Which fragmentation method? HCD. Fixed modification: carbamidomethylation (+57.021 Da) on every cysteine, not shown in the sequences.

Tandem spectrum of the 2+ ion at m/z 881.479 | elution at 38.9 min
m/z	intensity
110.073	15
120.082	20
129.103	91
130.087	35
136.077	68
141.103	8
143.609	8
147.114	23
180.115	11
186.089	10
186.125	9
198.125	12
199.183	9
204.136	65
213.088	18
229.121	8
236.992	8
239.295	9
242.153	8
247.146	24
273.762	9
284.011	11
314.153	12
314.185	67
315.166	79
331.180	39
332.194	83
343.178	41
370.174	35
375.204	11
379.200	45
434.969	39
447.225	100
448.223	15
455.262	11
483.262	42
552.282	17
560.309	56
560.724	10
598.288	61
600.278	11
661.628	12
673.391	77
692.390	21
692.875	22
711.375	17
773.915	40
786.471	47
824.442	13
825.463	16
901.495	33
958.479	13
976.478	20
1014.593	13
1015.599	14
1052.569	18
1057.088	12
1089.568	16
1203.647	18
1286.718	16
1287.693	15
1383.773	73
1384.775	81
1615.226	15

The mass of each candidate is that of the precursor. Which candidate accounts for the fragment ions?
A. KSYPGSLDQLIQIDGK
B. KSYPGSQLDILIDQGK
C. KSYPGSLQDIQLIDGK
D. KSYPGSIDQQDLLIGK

It is B, KSYPGSQLDILIDQGK.

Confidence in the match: 0.99
Peaks accounted for:
129.103  y1-H2O
130.087  y1-NH3
136.077  imm(Y)
147.114  y1
186.089  int. QG
186.125  y2-H2O
198.125  b2-H2O
204.136  y2
229.121  int. LD
242.153  int. QL
314.185  y3-H2O
315.166  y3-NH3
332.194  y3
370.174  int. PGSQ
379.200  b3
447.225  y4
483.262  int. PGSQL
560.309  y5
598.288  int. PGSQLD
673.391  y6
692.390  y13++
773.915  y14++
786.471  y7
901.495  y8
958.479  b9-H2O
976.478  b9
1014.593  y9
1015.599  y9 13C
1089.568  b10
1286.718  y12
1383.773  y13
1384.775  y13 13C